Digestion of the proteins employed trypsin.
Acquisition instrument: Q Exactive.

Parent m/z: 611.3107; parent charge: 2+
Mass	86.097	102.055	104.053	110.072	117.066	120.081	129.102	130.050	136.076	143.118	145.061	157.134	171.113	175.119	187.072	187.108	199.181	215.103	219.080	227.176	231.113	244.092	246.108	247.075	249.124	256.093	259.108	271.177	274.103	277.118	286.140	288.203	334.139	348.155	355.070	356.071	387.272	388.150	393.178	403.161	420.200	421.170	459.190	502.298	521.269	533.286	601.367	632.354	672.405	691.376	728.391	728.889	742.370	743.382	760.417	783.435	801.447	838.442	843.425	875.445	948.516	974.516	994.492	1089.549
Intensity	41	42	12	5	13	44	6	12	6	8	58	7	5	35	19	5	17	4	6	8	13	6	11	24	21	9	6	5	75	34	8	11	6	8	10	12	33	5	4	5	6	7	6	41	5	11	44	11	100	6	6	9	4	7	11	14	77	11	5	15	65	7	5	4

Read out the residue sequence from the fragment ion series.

Precursor at m/z 611.3107 and 2+, hence neutral mass 1220.607 Da.

y ladder from the C-terminus, baseline water + proton = 19.018:
y1 175.119: +156.101 = R
y2 288.203: +113.084 = L/I
y3 387.272: +99.069 = V
y4 502.298: +115.026 = D
y5 601.367: +99.069 = V
y6 672.405: +71.038 = A
y7 801.447: +129.042 = E
y8 948.516: +147.069 = F
Delta (MH+ - last y): 273.10 = possibly C(+57.02) + L/I, or S + W

b ladder (N-terminus first), start = proton (1.007):
b2 145.061: +144.054 = possibly G + S
b3 274.103: +129.042 = E
b4 421.170: +147.067 = F

Result: <gap 144.054>EFEAVDVLR, incomplete where a mass is shown. Leu and Ile weigh the same, so both are written L.

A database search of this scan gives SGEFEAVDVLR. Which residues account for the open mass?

144.054: SG, 144.053 by calculation
Whole peptide: calculated 1220.604 Da, measured 1220.607.

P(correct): 0.99
Interpreted peaks:
mz,ion
175.119,y1 +R
288.203,y2 +L
387.272,y3 +V
502.298,y4 +D
601.367,y5 +V
672.405,y6 +A
801.447,y7 +E
948.516,y8 +F
145.061,b2 +SG
274.103,b3 +E
421.170,b4 +F
271.177,y2-NH3
783.435,y7-H2O
256.093,b3-H2O
403.161,b4-H2O
117.066,a2
246.108,a3
393.178,a4
143.118,internal AV-CO
171.113,internal AV
187.072,internal GE
187.108,internal VD-CO
215.103,internal VD
249.124,internal EF-CO
259.108,internal EF-H2O
277.118,internal EF
286.140,internal AVD
334.139,internal GEF
348.155,internal FEA
86.097,immonium L/I
102.055,immonium E
120.081,immonium F